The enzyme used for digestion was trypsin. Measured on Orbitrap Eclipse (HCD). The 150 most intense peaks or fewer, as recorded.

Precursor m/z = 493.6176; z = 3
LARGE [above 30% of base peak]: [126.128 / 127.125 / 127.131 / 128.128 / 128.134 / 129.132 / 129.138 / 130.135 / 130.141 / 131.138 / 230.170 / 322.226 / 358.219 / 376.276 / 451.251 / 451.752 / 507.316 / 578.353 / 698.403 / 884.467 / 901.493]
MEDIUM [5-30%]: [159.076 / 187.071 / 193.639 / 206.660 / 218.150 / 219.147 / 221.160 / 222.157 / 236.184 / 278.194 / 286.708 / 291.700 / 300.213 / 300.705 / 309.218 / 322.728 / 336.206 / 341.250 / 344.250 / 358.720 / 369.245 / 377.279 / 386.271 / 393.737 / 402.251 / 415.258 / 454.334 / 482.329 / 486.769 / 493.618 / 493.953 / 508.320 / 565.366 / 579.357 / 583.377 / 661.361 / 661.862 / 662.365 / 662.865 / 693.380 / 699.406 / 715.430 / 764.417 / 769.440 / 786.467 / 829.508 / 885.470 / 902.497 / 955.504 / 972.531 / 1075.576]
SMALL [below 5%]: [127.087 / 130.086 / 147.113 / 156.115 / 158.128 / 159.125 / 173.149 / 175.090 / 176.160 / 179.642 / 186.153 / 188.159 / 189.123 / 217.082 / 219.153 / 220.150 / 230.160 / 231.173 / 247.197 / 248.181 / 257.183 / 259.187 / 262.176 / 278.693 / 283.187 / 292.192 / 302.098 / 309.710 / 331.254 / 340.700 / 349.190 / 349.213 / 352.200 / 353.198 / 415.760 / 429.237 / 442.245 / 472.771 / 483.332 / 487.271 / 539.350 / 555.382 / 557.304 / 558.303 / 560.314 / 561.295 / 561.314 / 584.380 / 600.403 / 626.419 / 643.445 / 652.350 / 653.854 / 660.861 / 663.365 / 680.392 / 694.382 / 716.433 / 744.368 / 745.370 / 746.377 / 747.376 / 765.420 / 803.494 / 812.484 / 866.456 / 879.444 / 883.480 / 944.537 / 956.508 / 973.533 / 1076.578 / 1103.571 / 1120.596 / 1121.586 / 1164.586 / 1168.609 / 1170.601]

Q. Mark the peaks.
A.
451.251 → b6++
358.219 → b4++
376.276 → y1
126.128 → tag reporter
127.125 → tag reporter
127.131 → tag reporter
698.403 → b4-NH3
507.316 → y2
130.135 → tag reporter
578.353 → y3
230.170 → intact tag
901.493 → b6
128.128 → tag reporter
128.134 → tag reporter
129.138 → tag reporter
129.132 → tag reporter
130.141 → tag reporter
131.138 → tag reporter
451.752 → b6++ iso1
884.467 → b6-NH3
715.430 → b4
482.329 → b2-NH3
493.618 → precursor+++
358.720 → b4++ iso1
764.417 → y5
193.639 → b1++
693.380 → y4
902.497 → b6 iso1
583.377 → b3-NH3
699.406 → b4-NH3 iso1
1075.576 → a8
493.953 → precursor+++ iso1
972.531 → b7
486.769 → b7++
885.470 → b6-NH3 iso1
769.440 → b5-NH3
386.271 → b1
159.076 → internal DA-CO
377.279 → y1 iso1
579.357 → y3 iso1
187.071 → internal DA
508.320 → y2 iso1
955.504 → b7-NH3
300.705 → b3++
393.737 → b5++
786.467 → b5
291.700 → b3-H2O++
716.433 → b4 iso1
600.403 → b3
1103.571 → b8
765.420 → y5 iso1
487.271 → b7++ iso1
973.533 → b7 iso1
442.245 → b6-H2O++
349.213 → b4-H2O++
217.082 → internal TD
1076.578 → a8 iso1
483.332 → b2-NH3 iso1
302.098 → internal DAD
944.537 → a7
694.382 → y4 iso1
879.444 → y6
292.192 → b3-NH3++
956.508 → b7-NH3 iso1
584.380 → b3-NH3 iso1
883.480 → b6-H2O
231.173 → intact tag iso1

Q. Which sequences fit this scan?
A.
#1 (+229.16)-RLTDADAMK(+229.16) 99%

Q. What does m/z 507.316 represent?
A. Ion: y2. m/z: 507.316. Corresponds to the last 2 residues (MK), charge 1+.